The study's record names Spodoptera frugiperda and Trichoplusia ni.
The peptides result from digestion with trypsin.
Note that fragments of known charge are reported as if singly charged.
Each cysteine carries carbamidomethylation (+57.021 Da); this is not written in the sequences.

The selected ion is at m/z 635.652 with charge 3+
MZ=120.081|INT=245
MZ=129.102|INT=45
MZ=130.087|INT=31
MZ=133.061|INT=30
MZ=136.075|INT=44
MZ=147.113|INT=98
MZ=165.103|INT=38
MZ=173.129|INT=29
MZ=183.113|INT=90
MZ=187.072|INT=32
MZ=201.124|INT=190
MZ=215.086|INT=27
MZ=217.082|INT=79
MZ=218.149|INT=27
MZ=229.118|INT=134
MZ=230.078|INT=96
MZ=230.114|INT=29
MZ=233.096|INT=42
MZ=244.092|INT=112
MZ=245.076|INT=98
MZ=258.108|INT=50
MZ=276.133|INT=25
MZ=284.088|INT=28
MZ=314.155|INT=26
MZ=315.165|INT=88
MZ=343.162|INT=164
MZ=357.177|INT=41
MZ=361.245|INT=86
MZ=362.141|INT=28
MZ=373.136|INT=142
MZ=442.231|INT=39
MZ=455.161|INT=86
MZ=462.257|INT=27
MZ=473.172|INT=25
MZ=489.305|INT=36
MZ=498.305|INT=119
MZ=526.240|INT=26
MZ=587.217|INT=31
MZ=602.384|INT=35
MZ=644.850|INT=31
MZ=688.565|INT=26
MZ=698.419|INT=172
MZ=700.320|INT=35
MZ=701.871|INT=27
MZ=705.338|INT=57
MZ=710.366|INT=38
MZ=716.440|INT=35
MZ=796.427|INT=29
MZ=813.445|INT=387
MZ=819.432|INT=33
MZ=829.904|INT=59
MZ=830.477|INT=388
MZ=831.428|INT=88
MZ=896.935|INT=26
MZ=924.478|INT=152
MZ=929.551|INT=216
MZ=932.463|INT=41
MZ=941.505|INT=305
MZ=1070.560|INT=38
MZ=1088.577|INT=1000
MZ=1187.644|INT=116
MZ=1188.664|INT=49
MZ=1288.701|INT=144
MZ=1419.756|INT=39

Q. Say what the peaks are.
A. 147.113: y1 +K, 361.245: y3 +TL, 498.305: y4 +H, 698.419: y6 +SL, 813.445: y7 +D, 941.505: y8 +Q, 1088.577: y9 +F, 1187.644: y10 +V, 1288.701: y11 +T, 644.850: y11 2+, 710.366: y12 2+ +M, 229.118: b2 +LD, 357.177: b3 +Q, 129.102: y1-H2O, 130.087: y1-NH3, 796.427: y7-NH3, 924.478: y8-NH3, 462.257: y8-H2O 2+, 1070.560: y9-H2O, 829.904: y14-H2O 2+, 201.124: a2, 215.086: int MT-H2O, 230.114: int QE-CO, 233.096: int MT, 244.092: int DQ, 258.108: int QE, 276.133: int FQ, 362.141: int EMT, 373.136: int DQE, 120.081: F immonium

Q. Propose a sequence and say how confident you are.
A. LDQEMTVFQDSLHTLK
How sure: near certain

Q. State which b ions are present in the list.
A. b2 and b3.

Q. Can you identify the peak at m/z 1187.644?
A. The annotation at m/z 1187.644 is y10, which stands for the last 10 residues (VFQDSLHTLK), charge 1+.